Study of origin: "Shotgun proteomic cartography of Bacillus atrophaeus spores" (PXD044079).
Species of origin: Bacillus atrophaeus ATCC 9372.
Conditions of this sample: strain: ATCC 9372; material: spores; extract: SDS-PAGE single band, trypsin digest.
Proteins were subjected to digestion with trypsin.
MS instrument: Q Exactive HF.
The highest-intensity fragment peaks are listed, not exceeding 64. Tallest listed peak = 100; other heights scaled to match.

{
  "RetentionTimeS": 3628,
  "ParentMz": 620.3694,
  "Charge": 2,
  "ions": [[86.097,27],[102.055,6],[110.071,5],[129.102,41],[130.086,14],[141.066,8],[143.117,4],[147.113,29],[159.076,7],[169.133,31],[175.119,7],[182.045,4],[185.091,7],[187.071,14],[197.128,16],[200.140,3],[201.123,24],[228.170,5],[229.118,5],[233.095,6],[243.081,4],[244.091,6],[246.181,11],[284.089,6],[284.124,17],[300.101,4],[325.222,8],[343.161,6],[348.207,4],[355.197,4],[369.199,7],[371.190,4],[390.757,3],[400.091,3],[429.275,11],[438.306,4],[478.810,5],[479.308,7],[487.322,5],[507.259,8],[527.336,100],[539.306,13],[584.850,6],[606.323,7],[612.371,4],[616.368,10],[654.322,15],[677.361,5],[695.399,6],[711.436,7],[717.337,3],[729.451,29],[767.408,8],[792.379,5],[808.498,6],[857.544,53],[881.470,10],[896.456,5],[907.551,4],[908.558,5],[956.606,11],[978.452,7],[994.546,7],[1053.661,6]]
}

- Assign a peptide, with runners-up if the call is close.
  ADPVKIEQIVK - near certain

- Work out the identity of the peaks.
  527.336 [y9++] | 857.544 [y7] | 129.102 [y1-H2O] | 169.133 [int(PV-CO)] | 729.451 [y6] | 147.113 [y1] | 86.097 [imm. L/I] | 284.124 [b3] | 197.128 [int(PV)] | 187.071 [b2] | 130.086 [y1-NH3] | 246.181 [y2] | 429.275 [y7++] | 956.606 [y8] | 881.470 [b8] | 616.368 [y5] | 325.222 [int(PVK)] | 711.436 [y6-H2O] | 994.546 [b9] | 159.076 [a2] | 1053.661 [y9] | 584.850 [y10++] | 102.055 [imm. E] | 228.170 [y2-H2O] | 478.810 [y8++] | 487.322 [y4] | 438.306 [int(PVKI)] | 371.190 [int(IEQ)]
Looks chimeric with: DLNEIDGIGHR, charge 2, m/z 619.81; its peaks: 175.119 [y1] | 229.118 [b2] | 343.161 [b3] | 369.199 [y3] | 539.306 [y5] | 896.456 [y8]